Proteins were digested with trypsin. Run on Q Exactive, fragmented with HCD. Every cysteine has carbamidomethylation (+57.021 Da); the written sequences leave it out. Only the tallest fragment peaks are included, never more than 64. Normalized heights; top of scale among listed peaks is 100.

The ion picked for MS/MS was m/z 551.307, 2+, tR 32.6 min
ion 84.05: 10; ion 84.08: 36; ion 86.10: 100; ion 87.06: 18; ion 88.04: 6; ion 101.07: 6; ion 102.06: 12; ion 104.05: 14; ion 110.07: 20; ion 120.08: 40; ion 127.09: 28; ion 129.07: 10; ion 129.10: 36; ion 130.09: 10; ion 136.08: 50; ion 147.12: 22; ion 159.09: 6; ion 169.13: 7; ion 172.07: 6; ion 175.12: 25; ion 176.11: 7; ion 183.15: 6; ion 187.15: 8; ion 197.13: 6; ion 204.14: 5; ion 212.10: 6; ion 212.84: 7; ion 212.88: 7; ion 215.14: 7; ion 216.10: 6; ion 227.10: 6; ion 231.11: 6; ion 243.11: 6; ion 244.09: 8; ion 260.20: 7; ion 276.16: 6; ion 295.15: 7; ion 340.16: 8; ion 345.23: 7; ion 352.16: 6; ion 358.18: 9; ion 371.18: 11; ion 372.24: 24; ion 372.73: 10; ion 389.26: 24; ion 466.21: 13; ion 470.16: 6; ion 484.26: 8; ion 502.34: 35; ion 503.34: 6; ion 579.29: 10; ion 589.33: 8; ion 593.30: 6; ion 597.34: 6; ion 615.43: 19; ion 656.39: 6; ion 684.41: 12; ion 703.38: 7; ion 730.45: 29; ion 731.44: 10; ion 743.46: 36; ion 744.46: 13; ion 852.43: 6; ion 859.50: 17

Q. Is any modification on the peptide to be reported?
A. No modifications to list.

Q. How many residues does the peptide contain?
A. Number of residues: 10.

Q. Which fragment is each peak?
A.
ion	m/z
y1 +R	175.12
y3 +TL	389.26
y4 +I	502.34
y5 +I	615.43
y6 +D	730.45
y7 +E	859.50
b2 +AG	129.07
b3 +N	243.11
b5-NH3	470.16
a2	101.07
Imm-E-H2O	84.05
Imm-L/I	86.10
Imm-N	87.06
Imm-D	88.04
Imm-E	102.06

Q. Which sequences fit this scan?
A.
- AGNEDIITLR (confidence 0.99)

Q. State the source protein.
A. Proliferating cell nuclear antigen (PCNA, P12004), residues 82 to 91.

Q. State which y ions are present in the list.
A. y1, y3, y4, y5, y6 and y7.